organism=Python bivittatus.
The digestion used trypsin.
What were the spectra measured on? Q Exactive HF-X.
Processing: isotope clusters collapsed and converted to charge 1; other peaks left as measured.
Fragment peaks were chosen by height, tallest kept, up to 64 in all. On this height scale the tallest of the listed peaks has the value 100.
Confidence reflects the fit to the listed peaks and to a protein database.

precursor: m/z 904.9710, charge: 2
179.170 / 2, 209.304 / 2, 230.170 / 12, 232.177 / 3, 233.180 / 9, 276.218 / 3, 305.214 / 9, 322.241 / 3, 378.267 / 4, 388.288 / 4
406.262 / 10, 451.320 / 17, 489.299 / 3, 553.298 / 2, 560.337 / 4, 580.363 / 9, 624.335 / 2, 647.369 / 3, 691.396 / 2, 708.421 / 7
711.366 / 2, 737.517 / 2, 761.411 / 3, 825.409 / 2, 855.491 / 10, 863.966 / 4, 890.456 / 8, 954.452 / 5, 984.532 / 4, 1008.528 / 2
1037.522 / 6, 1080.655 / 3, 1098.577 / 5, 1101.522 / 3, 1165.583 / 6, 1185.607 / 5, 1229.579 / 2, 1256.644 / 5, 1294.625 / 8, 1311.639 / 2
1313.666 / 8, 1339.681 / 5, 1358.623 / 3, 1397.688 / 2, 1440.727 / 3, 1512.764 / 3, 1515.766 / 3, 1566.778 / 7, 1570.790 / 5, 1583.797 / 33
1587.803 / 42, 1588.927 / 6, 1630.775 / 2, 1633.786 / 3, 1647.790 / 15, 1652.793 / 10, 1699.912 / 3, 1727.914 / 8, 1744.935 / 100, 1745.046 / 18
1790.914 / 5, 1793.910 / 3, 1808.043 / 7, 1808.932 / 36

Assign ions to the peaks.
1808.932 precursor+ | 451.320 y1+ | 406.262 b1+ | 855.491 y4+ | 580.363 y2+ | 305.214 intact tag | 890.456 b6-CH4SO+ | 1294.625 b9-CH4SO+ | 708.421 y3+ | 1037.522 b7-CH4SO+ | 1165.583 b8-CH4SO+ | 1256.644 y8+ | 1339.681 y9-CH4SO+ | 1098.577 y6+ | 954.452 b6+ | 1185.607 y7+ | 378.267 a1+ | 984.532 y5+ | 560.337 b3-CH4SO+ | 489.299 b2-CH4SO+ | 761.411 b5-CH4SO+ | 1101.522 b7+ | 1358.623 b9+ | 647.369 b4-CH4SO+ | 553.298 b2+ | 1229.579 b8+ | 624.335 b3+ | 825.409 b5+ | 691.396 y3-NH3+ | 711.366 b4+

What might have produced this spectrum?
- (tmtpro)-TM(ox)ASNEFQEK(tmtpro): 99%

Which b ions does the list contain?
b1, b2, b3, b4, b5, b6, b7, b8 and b9.

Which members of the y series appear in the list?
y1, y2, y3, y4, y5, y6, y7 and y8.

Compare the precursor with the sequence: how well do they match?
Since the calculated m/z is 904.9708, the error works out to +0.2 ppm.